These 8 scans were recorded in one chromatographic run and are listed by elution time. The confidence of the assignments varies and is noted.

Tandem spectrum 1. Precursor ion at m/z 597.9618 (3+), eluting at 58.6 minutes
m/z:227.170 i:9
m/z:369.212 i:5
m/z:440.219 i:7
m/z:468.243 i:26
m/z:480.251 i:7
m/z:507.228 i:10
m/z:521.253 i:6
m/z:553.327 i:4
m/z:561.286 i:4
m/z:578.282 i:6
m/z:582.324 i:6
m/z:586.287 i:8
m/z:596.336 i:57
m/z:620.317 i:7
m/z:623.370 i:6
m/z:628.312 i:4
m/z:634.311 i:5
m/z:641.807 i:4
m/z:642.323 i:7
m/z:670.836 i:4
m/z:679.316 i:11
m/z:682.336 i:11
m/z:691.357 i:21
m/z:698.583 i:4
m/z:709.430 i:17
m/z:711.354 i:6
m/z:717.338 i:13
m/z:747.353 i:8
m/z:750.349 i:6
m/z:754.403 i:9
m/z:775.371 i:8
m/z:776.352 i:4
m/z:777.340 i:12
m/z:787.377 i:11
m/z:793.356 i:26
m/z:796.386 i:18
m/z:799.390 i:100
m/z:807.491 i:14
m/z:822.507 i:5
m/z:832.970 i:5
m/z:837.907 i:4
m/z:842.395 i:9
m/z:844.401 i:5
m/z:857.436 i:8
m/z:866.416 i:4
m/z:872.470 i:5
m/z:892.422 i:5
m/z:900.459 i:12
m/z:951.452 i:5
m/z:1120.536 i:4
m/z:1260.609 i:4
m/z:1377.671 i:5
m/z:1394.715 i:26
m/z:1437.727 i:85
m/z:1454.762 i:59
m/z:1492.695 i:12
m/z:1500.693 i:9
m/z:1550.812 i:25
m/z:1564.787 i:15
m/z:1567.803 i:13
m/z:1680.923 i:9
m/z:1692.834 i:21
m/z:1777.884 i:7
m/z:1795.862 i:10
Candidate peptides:
1. VTVEDKDLVNTANW[Dioxidation]R (prob. 0.85)
Precursor mass error: -9.1 ppm; Intensity explained: 20%; Source protein: Desmocollin-2 (DSC2, Q02487); Position in protein: 376-390; Order not shown by the fragments: D5-K6, T11-A12, N13-R15
Peaks accounted for: 793.356 -> y6, 1692.834 -> y14, 691.357 -> b13-H2O²⁺, 796.386 -> y13²⁺, 900.459 -> b8, 1492.695 -> y12, 787.377 -> b7, 679.316 -> y5, 682.336 -> y11²⁺, 507.228 -> y3, 872.470 -> a8, 892.422 -> y7, 1120.536 -> y9, 837.907 -> y14-H2O²⁺

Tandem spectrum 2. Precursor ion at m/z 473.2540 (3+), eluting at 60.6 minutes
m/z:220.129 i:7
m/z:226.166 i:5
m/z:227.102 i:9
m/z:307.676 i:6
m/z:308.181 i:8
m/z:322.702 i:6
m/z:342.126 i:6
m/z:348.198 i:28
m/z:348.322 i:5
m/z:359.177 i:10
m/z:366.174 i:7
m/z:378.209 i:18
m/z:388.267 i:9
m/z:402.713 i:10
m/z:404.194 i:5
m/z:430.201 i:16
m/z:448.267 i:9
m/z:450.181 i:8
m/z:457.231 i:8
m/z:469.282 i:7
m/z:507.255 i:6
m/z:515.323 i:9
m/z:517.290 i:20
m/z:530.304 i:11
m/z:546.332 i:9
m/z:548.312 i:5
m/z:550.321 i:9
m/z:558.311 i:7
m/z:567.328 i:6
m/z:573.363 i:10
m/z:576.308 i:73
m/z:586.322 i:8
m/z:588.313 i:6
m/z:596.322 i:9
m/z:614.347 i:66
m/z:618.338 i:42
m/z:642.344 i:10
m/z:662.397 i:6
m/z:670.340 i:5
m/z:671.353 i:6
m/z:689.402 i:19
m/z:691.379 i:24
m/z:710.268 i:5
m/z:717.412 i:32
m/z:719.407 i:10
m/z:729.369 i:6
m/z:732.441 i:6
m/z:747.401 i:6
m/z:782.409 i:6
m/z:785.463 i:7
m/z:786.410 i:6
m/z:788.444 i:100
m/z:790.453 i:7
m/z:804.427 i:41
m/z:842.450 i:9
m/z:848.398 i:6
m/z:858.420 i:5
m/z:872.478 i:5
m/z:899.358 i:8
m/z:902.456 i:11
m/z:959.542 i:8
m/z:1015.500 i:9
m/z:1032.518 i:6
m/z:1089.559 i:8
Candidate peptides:
1. PLHVEIDPEIQK (prob. 0.65)
Peaks accounted for: 576.308 -> b5, 614.347 -> y5, 804.427 -> b7, 348.198 -> b3, 517.290 -> y4, 689.402 -> b6, 402.713 -> b7²⁺, 842.450 -> y7, 366.174 -> internal HVE, 558.311 -> b5-H2O, 729.369 -> y6, 307.676 -> y5²⁺, 786.410 -> b7-H2O, 342.126 -> internal DPE, 548.312 -> a5

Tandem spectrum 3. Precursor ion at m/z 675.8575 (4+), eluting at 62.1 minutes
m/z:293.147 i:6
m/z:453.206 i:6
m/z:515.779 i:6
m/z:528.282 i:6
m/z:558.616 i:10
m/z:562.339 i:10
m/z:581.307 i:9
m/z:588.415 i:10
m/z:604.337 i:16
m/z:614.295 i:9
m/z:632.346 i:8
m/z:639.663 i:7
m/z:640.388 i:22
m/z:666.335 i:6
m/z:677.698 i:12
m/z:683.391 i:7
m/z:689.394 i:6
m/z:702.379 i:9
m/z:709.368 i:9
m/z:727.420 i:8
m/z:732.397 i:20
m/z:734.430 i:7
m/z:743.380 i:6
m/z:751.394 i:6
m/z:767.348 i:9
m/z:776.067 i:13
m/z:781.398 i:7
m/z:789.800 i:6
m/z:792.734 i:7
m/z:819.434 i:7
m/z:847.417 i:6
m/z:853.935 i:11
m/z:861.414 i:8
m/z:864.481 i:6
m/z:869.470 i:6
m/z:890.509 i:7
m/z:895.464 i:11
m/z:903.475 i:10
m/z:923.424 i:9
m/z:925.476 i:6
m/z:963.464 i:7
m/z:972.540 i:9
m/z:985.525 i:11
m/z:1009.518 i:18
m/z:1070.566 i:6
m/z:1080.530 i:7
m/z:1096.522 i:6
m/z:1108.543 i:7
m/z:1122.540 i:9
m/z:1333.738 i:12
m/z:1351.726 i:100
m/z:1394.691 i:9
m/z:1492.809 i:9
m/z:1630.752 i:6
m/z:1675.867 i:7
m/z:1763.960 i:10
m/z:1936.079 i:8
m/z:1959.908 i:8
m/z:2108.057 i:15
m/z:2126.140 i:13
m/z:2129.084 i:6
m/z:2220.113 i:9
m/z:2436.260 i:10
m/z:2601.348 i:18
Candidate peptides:
1. VFQSLPHENKPLTLSNYQTNK[Carbamyl]AK (prob. 0.30)
2. VFQSLPHENKPLTLSNYQTNKAK[Carbamyl] (prob. 0.10)
Localization is not certain.
Peaks accounted for (first sequence): 732.397 -> y6, 1009.518 -> y8, 2601.348 -> y22, 604.337 -> y5, 2108.057 -> y18-H2O, 776.067 -> y20³⁺, 2126.140 -> y18, 895.464 -> y7, 903.475 -> b16²⁺, 2436.260 -> y21-H2O, 709.368 -> y18³⁺, 1096.522 -> y9

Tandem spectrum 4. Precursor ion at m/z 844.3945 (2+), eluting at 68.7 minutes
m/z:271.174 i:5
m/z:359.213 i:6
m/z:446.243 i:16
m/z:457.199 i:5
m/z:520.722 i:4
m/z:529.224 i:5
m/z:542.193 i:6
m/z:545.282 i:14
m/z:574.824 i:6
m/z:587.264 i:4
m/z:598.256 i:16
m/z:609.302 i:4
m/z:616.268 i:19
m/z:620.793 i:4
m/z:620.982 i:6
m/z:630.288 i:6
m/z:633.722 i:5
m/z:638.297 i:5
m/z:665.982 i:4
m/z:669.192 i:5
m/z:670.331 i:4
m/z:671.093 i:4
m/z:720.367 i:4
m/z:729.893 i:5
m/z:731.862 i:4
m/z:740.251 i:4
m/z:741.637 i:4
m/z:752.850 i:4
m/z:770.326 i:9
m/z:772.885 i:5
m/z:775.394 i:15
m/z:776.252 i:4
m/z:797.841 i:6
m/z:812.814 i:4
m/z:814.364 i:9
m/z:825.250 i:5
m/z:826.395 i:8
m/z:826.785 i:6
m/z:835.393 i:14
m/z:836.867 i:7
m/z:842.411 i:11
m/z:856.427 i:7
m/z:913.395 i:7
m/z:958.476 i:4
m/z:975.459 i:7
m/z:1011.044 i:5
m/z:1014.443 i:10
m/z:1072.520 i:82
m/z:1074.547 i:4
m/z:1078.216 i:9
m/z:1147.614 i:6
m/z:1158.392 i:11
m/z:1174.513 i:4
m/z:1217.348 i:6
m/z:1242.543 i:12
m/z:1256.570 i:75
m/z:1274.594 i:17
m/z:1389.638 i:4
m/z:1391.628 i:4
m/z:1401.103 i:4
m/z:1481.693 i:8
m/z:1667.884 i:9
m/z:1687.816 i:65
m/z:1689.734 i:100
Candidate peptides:
1. AGGLDW[Oxidation]PEATEVSPSR (prob. 0.40)
Peaks accounted for: 1072.520 -> y10, 1256.570 -> y11-H2O, 616.268 -> b6, 1274.594 -> y11, 446.243 -> y4, 598.256 -> b6-H2O, 775.394 -> y7, 835.393 -> prec-H2O²⁺, 1242.543 -> b12, 1014.443 -> b10, 975.459 -> y9, 913.395 -> b9, 1389.638 -> y12

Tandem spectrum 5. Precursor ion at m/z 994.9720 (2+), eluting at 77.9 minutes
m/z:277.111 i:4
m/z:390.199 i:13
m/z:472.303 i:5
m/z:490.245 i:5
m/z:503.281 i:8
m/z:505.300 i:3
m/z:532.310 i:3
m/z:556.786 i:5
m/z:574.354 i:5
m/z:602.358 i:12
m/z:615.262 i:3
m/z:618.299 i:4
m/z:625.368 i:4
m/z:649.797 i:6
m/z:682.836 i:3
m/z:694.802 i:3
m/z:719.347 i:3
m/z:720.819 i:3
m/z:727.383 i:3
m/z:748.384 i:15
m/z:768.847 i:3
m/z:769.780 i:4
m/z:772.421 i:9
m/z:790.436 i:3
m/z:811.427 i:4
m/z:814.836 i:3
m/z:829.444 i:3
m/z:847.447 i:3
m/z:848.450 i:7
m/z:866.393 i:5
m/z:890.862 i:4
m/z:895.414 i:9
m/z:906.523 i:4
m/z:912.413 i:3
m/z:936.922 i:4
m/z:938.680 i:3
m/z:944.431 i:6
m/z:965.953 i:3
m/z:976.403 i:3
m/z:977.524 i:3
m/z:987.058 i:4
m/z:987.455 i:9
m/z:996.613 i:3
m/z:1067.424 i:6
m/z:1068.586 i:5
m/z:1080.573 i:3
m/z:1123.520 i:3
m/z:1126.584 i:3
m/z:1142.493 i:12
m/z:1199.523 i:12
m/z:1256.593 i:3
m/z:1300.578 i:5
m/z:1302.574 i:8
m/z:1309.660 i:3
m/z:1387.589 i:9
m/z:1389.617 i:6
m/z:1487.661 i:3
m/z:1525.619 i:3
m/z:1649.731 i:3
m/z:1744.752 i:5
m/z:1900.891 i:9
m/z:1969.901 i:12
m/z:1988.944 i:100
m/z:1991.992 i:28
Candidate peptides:
1. LEFIVSTGP[Oxidation]YPSESAM[Oxidation]TK (prob. 0.35)
Peaks accounted for: 1988.944 -> prec, 390.199 -> b3, 1199.523 -> y11, 1142.493 -> y10, 602.358 -> b5, 1387.589 -> y13, 772.421 -> b7-H2O, 503.281 -> b4, 866.393 -> y8, 574.354 -> a5, 1300.578 -> y12, 829.444 -> b8-H2O, 790.436 -> b7, 847.447 -> b8

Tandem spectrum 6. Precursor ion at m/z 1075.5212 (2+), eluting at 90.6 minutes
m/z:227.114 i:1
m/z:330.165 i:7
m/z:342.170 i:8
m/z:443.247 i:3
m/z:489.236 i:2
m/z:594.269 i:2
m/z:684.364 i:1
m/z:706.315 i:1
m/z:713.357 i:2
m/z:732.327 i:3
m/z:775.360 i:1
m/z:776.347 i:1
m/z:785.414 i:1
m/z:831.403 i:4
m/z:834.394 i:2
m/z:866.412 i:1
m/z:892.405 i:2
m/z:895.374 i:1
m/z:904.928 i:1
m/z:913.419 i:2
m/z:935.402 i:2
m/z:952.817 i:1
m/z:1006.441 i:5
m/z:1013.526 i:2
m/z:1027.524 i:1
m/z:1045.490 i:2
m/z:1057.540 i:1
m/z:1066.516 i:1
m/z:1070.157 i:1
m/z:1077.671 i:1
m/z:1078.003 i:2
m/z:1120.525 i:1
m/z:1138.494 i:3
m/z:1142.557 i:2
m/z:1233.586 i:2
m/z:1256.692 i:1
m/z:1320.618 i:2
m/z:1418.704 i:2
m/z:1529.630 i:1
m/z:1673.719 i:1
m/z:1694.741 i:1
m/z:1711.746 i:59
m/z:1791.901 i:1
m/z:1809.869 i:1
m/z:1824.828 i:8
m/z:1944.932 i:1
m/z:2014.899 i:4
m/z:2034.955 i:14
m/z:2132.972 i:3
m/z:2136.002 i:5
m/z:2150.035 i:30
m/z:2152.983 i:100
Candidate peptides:
1. NALKQETEVELYNEFPEP (prob. 0.90)
Precursor mass error: +2.9 ppm; Intensity explained: 23%; Source protein: Ras-related protein Rab-7a (RAB7A, P51149); Position in protein: 172-189; Cleavage: one end was not made by the enzyme; Order not shown by the fragments: N1-E6, E8-V9, N13-E14, P16-E17
Peaks accounted for: 2150.035 -> prec, 2034.955 -> b17, 342.170 -> y3, 831.403 -> b14²⁺, 732.327 -> y6, 1418.704 -> b12, 489.236 -> y4, 1142.557 -> b10, 1013.526 -> b9, 895.374 -> y7, 904.928 -> b15²⁺, 1066.516 -> prec-H2O²⁺, 684.364 -> b6, 785.414 -> b7

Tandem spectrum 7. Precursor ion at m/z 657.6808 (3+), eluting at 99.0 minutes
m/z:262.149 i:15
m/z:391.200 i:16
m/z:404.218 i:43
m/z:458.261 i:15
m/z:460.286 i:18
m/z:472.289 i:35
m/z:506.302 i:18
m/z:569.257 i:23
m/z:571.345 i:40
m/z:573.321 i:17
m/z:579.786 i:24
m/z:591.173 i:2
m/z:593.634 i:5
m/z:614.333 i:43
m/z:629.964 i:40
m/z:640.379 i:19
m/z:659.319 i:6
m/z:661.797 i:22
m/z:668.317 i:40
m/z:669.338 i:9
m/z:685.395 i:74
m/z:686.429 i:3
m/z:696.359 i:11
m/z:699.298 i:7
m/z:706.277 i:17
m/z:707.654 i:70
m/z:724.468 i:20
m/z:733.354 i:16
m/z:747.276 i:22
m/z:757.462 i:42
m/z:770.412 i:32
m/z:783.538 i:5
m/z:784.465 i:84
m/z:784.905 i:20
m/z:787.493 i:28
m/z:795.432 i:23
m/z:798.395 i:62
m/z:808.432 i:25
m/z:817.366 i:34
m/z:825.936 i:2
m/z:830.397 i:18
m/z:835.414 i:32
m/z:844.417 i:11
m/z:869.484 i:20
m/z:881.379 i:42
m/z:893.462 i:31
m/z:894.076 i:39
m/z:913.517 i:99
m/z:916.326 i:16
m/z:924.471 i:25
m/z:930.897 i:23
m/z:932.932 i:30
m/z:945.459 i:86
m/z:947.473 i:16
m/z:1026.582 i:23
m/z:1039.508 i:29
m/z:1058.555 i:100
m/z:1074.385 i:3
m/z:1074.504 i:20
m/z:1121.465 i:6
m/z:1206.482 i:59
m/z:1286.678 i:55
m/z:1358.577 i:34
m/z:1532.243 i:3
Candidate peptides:
1. TKPENLDFIEVNVSLPR (prob. 0.90)
Precursor mass error: -13.5 ppm; Intensity explained: 38%; Source protein: Leukocyte elastase inhibitor (SERPINB1, P30740); Position in protein: 259-275; Cleavage: one end was not made by the enzyme; Order not shown by the fragments: T1-D7, S14-R17
Peaks accounted for: 1058.555 -> b9, 913.517 -> y8, 945.459 -> b8, 784.465 -> y7, 685.395 -> y6, 798.395 -> b7, 1286.678 -> b11, 571.345 -> y5, 472.289 -> y4, 1026.582 -> y9, 569.257 -> internal PENLD, 784.905 -> b14-H2O²⁺

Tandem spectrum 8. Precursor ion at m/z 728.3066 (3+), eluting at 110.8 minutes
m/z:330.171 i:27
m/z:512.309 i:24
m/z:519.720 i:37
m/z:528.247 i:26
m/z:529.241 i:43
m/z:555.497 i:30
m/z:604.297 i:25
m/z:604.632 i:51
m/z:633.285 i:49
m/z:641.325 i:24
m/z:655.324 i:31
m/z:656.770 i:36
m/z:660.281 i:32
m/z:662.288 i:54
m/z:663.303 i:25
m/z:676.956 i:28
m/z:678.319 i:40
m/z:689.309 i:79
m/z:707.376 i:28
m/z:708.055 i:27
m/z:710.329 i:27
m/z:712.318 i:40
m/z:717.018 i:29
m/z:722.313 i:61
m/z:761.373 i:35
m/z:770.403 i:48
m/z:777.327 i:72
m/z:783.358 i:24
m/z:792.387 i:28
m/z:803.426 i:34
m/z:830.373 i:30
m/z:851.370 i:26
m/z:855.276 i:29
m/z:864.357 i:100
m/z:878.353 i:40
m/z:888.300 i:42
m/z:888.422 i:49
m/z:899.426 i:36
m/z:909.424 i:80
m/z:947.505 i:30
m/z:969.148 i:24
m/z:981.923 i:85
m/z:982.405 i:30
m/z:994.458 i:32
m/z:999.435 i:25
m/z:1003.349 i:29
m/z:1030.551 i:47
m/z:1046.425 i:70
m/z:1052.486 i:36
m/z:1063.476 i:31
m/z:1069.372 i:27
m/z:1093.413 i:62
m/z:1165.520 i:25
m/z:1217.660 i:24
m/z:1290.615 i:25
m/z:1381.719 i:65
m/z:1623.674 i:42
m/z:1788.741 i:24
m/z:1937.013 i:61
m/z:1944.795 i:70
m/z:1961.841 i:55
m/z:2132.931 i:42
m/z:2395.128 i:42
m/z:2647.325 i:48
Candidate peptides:
1. GYFNEELSEILSDPSDDTK with an aluminium ion in place of three protons (+23.958 Da); the site is not settled (prob. 0.40)
Peaks accounted for: 864.357 -> y8, 981.923 -> y17²⁺, 777.327 -> y7, 1944.795 -> y17-H2O, 1093.413 -> b9, 722.313 -> y13²⁺, 662.288 -> y6, 656.770 -> y12-H2O²⁺, 1063.476 -> y18²⁺, 851.370 -> y15²⁺

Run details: Organism: Homo sapiens. Experimental condition: material: esophageal biopsy. Proteins were digested with trypsin. The measurements were made on timsTOF Pro 2.